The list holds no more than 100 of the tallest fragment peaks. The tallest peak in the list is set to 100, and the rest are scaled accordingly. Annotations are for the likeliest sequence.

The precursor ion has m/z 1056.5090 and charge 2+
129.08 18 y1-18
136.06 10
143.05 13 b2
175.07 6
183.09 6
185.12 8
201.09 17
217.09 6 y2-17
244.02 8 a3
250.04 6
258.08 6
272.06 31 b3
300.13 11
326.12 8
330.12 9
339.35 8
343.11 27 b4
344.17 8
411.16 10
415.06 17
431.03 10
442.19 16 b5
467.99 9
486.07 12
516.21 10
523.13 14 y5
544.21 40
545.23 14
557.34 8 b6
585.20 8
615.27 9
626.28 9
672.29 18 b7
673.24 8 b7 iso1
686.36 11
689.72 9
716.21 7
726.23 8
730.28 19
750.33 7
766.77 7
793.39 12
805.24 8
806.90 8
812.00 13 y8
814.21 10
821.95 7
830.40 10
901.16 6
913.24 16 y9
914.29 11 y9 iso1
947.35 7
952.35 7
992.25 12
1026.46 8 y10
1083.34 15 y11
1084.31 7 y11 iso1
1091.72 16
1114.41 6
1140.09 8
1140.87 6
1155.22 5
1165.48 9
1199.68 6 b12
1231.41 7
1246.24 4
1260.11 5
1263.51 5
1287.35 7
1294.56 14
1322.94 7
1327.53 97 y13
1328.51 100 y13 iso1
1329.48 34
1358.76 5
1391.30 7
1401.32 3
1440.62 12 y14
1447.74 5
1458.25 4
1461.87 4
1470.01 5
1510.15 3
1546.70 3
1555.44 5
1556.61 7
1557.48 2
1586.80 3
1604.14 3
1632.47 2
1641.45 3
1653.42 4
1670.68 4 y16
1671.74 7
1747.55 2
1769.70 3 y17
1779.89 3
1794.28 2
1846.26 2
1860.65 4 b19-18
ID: AAEAVDDIPFGITSSDAAFSK
Estimated probability: 0.99
Mods: none | Monoisotopic mass: 2111.0059 Da | Bonds covered: 12 of 20 | Protein: Protein disulfide-isomerase (p4hb.S, Q7SY98) | Position in protein: 175-195 | Stretches of unproven order: P9-F10, S14-D16, A17-K21

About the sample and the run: Sample origin: Xenopus laevis. Experimental condition: material: egg extract; extract: biotinylated H3.3 N-terminal tail peptide pull-down, streptavidin beads. Digestion enzyme: trypsin. Mass spectrometer Orbitrap Fusion, fragmentation HCD. MS2 resolution: low (0.5 m/z tolerance).